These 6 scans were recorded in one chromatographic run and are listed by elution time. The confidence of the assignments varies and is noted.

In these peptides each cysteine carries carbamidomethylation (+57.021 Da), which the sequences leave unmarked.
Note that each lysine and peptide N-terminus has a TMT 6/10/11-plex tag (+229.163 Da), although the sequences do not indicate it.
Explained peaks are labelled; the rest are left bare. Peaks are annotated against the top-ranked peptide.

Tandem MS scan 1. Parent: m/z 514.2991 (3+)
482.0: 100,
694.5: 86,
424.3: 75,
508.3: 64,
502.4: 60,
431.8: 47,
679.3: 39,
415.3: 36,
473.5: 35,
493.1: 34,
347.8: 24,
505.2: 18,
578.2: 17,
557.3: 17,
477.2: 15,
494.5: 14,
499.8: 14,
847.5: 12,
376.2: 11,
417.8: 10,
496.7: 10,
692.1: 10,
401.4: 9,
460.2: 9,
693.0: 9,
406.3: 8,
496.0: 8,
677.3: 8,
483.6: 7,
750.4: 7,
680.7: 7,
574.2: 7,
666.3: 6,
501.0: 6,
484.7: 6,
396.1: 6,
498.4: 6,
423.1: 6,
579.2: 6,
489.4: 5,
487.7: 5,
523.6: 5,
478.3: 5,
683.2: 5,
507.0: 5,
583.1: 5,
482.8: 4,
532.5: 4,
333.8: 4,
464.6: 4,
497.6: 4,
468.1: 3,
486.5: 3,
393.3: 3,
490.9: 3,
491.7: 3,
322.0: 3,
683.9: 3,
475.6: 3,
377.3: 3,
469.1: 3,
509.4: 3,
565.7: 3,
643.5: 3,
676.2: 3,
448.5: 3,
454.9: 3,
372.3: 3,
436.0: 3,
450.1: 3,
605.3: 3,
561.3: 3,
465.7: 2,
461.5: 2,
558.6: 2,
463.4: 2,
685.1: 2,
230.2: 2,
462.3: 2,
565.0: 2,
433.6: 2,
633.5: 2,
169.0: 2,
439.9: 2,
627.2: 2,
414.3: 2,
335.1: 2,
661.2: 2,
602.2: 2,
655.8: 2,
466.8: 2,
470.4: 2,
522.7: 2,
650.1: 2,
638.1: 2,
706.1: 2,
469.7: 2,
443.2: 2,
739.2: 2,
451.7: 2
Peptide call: unassigned

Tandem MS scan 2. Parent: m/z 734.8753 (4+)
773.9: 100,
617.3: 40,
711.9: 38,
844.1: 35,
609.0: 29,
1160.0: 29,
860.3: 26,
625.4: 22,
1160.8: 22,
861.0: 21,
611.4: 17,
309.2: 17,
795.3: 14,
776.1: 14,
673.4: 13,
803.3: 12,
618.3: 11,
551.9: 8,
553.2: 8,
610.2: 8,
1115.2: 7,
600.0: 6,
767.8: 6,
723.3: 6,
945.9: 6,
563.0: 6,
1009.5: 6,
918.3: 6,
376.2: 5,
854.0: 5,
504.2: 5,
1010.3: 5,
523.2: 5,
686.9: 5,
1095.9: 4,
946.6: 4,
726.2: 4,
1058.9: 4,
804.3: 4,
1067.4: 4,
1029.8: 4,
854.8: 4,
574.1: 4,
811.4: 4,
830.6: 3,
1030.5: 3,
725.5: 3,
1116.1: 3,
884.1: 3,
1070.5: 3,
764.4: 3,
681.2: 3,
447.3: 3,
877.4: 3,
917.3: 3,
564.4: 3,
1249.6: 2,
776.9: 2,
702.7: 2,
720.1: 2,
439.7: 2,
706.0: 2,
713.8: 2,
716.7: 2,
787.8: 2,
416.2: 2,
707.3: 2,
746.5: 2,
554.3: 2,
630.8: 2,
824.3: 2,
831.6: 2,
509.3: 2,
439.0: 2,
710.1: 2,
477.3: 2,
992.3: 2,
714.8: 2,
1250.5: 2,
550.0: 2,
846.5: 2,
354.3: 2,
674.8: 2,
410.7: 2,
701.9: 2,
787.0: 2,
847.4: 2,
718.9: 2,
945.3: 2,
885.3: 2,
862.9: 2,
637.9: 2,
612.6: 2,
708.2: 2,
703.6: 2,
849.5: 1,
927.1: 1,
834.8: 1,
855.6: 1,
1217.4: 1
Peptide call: unassigned

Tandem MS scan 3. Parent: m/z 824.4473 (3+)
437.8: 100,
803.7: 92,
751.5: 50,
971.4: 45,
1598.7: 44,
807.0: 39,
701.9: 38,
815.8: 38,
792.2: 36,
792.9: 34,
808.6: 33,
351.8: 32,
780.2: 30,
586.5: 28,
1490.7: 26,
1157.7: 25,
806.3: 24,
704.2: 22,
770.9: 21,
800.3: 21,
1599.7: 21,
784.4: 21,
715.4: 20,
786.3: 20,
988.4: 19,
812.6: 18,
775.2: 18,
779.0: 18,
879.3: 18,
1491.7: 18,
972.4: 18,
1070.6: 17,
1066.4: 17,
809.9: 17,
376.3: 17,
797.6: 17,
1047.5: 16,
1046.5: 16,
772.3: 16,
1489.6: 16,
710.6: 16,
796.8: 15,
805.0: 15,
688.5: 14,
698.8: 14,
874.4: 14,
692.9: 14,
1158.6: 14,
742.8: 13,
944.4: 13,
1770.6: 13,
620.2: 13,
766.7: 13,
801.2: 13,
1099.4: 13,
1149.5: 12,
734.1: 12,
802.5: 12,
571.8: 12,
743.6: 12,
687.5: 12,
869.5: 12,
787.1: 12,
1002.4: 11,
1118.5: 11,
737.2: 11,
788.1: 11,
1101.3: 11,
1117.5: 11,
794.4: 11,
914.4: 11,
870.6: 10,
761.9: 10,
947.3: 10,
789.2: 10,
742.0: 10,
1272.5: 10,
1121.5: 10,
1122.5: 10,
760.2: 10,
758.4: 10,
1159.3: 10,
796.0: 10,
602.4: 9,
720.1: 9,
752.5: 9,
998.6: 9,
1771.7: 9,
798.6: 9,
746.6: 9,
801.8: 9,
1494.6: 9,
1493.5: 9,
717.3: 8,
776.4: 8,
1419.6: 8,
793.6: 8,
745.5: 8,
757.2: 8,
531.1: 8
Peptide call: none found

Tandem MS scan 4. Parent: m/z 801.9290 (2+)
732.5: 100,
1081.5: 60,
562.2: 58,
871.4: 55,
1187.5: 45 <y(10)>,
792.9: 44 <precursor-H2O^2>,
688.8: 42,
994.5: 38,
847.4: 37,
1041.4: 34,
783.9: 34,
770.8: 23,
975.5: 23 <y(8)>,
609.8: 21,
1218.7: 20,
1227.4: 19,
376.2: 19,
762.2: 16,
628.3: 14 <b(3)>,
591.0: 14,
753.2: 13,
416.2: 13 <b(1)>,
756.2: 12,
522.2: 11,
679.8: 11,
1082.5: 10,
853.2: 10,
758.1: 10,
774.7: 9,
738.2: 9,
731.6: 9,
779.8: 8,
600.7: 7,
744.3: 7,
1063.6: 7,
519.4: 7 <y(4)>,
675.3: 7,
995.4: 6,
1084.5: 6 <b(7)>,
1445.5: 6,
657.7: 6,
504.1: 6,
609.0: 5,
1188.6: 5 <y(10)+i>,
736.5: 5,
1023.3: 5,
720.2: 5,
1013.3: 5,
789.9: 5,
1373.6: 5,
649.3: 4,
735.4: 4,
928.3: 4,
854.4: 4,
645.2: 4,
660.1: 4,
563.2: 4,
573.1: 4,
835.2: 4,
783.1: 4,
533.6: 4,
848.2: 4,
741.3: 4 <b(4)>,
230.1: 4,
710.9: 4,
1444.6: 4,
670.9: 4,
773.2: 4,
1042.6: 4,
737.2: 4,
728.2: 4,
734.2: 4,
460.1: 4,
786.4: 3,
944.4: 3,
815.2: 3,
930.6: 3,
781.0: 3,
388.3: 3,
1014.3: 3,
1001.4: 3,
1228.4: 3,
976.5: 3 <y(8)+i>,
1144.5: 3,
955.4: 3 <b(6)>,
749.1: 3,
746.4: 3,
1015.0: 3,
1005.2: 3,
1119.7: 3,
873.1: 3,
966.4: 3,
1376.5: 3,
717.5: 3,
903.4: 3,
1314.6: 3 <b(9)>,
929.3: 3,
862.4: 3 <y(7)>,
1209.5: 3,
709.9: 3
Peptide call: WPDLLTEMVNR - moderate

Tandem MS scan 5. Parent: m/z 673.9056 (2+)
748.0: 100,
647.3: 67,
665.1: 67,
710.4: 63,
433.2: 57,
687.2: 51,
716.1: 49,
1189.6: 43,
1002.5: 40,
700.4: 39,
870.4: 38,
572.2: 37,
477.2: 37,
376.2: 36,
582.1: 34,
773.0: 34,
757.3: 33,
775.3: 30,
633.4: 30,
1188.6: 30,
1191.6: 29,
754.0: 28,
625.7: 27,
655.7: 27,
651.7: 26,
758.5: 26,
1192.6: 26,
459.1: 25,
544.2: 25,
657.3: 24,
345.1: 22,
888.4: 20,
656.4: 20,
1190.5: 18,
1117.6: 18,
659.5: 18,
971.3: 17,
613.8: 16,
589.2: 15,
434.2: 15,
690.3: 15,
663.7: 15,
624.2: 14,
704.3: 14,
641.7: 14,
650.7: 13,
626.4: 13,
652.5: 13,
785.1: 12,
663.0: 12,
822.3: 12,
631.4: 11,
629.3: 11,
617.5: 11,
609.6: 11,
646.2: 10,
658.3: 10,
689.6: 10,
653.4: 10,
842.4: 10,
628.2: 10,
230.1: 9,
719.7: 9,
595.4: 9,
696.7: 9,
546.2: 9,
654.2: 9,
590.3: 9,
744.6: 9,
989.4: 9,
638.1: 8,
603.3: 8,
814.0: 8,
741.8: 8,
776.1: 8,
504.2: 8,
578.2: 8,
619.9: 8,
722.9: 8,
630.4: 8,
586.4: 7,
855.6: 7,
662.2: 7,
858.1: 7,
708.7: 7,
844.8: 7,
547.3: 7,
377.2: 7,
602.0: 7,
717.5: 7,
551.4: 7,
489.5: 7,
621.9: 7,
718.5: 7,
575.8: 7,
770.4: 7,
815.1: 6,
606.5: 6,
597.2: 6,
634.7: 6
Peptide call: no confident match

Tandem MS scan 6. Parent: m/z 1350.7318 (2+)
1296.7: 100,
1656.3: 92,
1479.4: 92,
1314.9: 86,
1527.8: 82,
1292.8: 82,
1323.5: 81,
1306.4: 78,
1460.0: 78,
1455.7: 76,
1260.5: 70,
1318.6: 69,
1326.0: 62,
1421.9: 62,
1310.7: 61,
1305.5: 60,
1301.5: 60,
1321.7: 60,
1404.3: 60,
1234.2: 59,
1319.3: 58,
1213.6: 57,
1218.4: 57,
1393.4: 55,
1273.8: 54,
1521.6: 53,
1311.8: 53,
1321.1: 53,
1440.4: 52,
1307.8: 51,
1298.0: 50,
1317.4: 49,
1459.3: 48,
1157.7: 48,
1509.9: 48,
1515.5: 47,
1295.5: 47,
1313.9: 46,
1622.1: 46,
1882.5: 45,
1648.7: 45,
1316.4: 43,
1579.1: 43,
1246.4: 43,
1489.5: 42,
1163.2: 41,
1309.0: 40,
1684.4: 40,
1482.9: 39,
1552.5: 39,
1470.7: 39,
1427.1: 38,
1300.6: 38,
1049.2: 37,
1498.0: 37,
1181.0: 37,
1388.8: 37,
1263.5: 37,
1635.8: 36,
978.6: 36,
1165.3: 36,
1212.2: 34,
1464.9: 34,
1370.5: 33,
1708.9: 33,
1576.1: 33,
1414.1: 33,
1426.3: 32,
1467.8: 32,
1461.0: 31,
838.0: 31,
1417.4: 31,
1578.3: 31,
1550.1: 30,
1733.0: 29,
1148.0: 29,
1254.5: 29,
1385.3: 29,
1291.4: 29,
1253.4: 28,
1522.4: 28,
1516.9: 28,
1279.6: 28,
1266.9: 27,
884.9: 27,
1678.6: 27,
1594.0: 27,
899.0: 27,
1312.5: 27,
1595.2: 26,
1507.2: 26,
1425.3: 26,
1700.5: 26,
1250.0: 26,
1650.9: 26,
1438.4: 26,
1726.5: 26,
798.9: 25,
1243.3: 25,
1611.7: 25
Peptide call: no peptide assigned

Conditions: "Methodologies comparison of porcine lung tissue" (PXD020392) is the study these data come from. Sampled organism(s): Sus scrofa domesticus. The study compares lung proteomes of control pigs and pigs that breathed hydrogen sulfide, using this as a test case for MS2, SPS-MS3 and real-time-search MS3 acquisition of TMT-labelled peptides. All conditions are pooled in one TMT 11-plex, so each run holds a mix of control and H2S samples and differs only in acquisition method. Conditions of this sample: material: lung tissue; tmt mix: control and hydrogen sulfide inhalation lung samples; fraction: fraction 4. Proteins were cut into peptides with trypsin. Peptides were fragmented with CID and the spectra were recorded on Orbitrap Fusion Lumos. MS2 resolution: low (0.5 m/z tolerance).